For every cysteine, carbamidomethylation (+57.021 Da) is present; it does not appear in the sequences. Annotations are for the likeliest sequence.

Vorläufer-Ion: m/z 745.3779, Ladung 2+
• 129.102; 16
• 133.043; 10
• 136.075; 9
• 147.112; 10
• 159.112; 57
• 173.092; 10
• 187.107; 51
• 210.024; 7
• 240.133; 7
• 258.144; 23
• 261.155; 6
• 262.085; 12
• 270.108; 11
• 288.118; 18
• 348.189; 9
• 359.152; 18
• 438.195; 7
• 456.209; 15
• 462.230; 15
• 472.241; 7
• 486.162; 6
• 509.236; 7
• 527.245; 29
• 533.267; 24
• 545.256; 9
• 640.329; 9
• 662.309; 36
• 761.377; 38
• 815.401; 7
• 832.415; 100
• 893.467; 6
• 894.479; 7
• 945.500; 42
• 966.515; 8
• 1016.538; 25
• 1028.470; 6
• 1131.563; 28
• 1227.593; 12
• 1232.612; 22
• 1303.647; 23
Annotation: y1 at 147.112 | y2 at 261.155 | y3 at 348.189 | y4 at 462.230 | y5 at 533.267 | y6 at 662.309 | y7 at 761.377 | y8 at 832.415 | y9 at 945.500 | y10 at 1016.538 | y11 at 1131.563 | y12 at 1232.612 | y13 at 1303.647 | b2 at 187.107 | b3 at 258.144 | b6 at 545.256 | y1-H2O at 129.102 | b3-H2O at 240.133 | b5-H2O at 456.209 | b6-H2O at 527.245 | b7-H2O at 640.329 | a2 at 159.112 | int. AT at 173.092 | int. ATD-H2O at 270.108 | int. ATD at 288.118 | int. ATDA at 359.152
Putative peptide: SVATDAIAVEANSNK
Match confidence: secure, 99%
Monoisotopic mass: 1488.7420 Da; Mass error: -0.5 ppm; Bond coverage: 13 of 14; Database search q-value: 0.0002; Protein match: Transmembrane 9 superfamily member (TM9SF4, A0A2B4SC71); Stretches of unproven order: S1-V2

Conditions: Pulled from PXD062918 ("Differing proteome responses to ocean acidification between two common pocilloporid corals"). The biological material was derived from Stylophora pistillata. Sample details: material: whole body tissue; treatment: seawater pCO2 ~940 ppm; time: 62 days; medium: seawater at 28 C; method: Q Exactive HF, label-free. Cleaved with trypsin. The fragments were produced by HCD.